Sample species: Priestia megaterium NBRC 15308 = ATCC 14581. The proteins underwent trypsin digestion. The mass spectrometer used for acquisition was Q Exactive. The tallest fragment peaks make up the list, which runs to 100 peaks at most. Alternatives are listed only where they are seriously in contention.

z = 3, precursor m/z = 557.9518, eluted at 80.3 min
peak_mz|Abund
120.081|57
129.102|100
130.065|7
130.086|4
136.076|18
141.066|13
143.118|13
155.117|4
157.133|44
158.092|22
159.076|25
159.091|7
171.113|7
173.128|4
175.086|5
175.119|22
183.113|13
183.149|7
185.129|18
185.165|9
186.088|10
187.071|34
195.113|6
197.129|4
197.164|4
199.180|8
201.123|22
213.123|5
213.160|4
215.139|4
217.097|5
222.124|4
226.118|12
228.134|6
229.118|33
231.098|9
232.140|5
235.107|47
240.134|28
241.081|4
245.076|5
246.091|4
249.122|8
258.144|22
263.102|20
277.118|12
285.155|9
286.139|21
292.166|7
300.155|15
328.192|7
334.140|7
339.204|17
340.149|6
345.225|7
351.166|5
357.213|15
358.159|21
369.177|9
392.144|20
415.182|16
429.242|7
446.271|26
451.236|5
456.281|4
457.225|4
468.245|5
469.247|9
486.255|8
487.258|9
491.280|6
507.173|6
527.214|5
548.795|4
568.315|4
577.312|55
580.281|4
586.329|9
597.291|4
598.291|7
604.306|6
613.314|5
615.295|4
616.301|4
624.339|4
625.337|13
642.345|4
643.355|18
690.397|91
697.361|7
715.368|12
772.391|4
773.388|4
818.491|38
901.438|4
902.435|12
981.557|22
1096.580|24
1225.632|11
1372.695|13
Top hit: IADFEDYKLMTGLR, 99%
Precursor error: -0.1 ppm
Matched intensity: 39%
Bonds covered: 11 of 13
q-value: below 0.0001
Protein: Sulfite reductase [NADPH] hemoprotein beta-component (cysI, A0A0B6AFN7)
Protein positions: 369-382
Peaks accounted for: 690.397 -> y6, 120.081 -> immonium F, 577.312 -> y5, 157.133 -> a2, 818.491 -> y7, 446.271 -> y4, 1096.580 -> y9, 981.557 -> y8, 175.119 -> y1, 158.092 -> y1-NH3, 392.144 -> internal DFE, 136.076 -> immonium Y, 185.129 -> b2, 300.155 -> b3, 1372.695 -> y11, 1225.632 -> y10, 345.225 -> y3, 429.242 -> y4-NH3, 334.140 -> internal ADF, 604.306 -> y10-H2O++, 491.280 -> y8++, 507.173 -> internal DFED, 613.314 -> y10++, 548.795 -> y9++